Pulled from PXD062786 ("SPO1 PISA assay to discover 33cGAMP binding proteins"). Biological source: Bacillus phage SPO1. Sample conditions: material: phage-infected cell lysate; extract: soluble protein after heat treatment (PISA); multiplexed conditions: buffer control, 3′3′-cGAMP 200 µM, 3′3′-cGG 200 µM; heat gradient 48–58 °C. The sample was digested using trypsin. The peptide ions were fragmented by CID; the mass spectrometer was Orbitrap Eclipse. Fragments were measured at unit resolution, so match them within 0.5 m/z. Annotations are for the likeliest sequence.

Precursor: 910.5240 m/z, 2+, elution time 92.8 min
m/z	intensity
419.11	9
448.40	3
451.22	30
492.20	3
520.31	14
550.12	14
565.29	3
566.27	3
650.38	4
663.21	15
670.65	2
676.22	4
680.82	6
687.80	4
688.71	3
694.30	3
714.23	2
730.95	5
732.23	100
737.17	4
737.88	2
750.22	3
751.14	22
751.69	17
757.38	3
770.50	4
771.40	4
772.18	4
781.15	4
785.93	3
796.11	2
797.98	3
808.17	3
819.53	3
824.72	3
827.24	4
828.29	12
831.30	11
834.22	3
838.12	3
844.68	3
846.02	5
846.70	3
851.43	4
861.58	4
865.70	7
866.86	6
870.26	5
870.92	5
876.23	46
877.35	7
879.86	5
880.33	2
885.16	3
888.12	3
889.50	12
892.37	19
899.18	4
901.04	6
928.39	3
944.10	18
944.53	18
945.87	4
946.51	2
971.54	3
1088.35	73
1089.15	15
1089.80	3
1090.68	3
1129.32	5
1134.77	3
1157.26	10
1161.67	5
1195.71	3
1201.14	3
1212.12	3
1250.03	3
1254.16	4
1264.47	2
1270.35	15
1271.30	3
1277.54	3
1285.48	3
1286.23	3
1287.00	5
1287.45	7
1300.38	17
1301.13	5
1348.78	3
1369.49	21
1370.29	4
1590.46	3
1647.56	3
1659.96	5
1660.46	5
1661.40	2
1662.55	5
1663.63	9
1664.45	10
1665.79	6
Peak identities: {"y1": 451.22, "y2": 550.12, "y3": 663.21, "y6": 876.23, "y8": 1088.35, "y10": 1300.38, "b1": 419.11, "b2": 520.31, "b4": 732.23, "b6": 944.10, "b9": 1157.26, "b10": 1270.35, "b11": 1369.49, "b4-H2O": 714.23, "a2": 492.20, "y6 13C": 877.35, "b10 13C": 1271.30, "b11 13C": 1370.29}
Shortlist: {"[TMTpro]-NTPDPDGGVIVK[TMTpro]": 0.99}
Modifications: a TMTpro tag on the N-terminus and a TMTpro tag on K12; Elemental formula: C68[13C]14H136N16[15N]4O25; Mass error: -0.1 ppm; Backbone bonds with an ion: 7 of 11; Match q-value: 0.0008; Order not shown by the fragments: P3-D4, P5-D6, G7-V9